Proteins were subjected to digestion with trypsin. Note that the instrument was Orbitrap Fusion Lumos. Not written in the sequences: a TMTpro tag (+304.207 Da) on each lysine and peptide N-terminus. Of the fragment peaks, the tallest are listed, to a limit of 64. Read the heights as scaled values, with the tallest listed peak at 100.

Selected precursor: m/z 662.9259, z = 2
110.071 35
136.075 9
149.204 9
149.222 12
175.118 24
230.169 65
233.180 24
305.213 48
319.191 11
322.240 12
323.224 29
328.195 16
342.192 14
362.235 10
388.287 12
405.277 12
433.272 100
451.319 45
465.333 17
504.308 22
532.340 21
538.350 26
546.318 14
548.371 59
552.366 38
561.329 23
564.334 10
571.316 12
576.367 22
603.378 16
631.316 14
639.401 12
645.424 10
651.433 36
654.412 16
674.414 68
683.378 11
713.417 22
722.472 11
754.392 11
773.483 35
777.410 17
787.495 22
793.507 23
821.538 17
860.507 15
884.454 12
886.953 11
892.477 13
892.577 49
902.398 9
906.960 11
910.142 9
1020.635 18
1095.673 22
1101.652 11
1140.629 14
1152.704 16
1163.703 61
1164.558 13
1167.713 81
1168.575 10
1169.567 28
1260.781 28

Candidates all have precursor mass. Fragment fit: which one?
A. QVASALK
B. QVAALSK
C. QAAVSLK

Answer: B (QVAALSK).

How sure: 98%
Interpreted peaks:
mz,ion
305.213,cleaved tag
405.277,a1
433.272,b1
451.319,y1
532.340,b2
538.350,y2
603.378,b3
651.433,y3
654.412,precursor-NH3 2+
674.414,b4
722.472,y4
787.495,b5
793.507,y5
892.577,y6